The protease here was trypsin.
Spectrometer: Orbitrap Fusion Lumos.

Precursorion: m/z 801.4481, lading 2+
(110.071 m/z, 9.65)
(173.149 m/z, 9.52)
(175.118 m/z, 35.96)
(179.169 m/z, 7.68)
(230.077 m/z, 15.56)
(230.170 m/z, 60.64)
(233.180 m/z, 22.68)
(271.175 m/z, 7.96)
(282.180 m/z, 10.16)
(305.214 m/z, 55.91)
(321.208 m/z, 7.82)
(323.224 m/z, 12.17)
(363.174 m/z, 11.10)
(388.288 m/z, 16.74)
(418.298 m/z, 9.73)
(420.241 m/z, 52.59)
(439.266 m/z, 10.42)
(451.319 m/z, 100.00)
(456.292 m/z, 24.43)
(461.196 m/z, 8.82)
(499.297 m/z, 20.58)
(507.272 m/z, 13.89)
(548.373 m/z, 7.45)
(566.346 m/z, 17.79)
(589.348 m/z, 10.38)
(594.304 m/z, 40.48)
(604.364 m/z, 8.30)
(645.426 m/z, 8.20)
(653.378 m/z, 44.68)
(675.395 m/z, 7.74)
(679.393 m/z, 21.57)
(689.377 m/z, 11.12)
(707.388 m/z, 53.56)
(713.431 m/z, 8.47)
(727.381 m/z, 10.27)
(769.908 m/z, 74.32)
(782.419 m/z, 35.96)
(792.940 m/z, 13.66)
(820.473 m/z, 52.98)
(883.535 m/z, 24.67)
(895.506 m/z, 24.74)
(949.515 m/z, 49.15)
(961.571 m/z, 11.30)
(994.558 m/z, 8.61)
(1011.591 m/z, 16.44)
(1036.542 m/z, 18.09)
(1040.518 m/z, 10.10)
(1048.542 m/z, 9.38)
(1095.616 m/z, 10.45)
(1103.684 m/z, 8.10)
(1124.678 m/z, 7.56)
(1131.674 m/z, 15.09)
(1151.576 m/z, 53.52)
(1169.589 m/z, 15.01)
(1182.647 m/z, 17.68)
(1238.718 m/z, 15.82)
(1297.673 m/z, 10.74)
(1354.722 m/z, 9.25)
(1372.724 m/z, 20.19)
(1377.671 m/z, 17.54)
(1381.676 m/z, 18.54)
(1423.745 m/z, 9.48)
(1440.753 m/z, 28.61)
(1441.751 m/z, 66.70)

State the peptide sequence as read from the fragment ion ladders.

Precursor at m/z 801.4481 and 2+, hence neutral mass 1600.882 Da.

From the C-terminus, the y series, with water plus one proton (19.018) as its origin:
y1 451.319: +432.301 = K(+304.21)
y2 566.346: +115.027 = D
y3 653.378: +87.032 = S
y4 782.419: +129.041 = E
y5 895.506: +113.087 = L/I
y7 1095.616: +200.110 = a gap, perhaps L/I + S, or T + V
y8 1182.647: +87.031 = S
Remainder from the last y ion to MH+: 419.24 = D with the terminal +304.21

b ions, from the N-terminus, starting at a proton (1.007):
b1 420.241: +419.234 = D with the terminal +304.21
b2 507.272: +87.031 = S
b3 594.304: +87.032 = S
b4 707.388: +113.084 = L/I
b5 820.473: +113.085 = L/I
b6 949.515: +129.042 = E
b7 1036.542: +87.027 = S
b8 1151.576: +115.034 = D
From the final b ion to the full peptide (MH+, water subtracted): 432.30 = K(+304.21)

The matched peptide is (tmtpro)-DSSLLESDK(tmtpro), calculated mass 1600.881 Da. The mass differences alone cannot distinguish L from I.

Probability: 99%
Peak labels: whole tag = 305.21; b1 = 420.24; y1 = 451.32; b2 = 507.27; y2 = 566.35; b3 = 594.30; y3 = 653.38; a4 = 679.39; b4-18 = 689.38; b4 = 707.39; y4 = 782.42; precursor-17^2 = 792.94; b5 = 820.47; y5 = 895.51; b6 = 949.52; b7 = 1036.54; y7 = 1095.62; b8 = 1151.58; y8 = 1182.65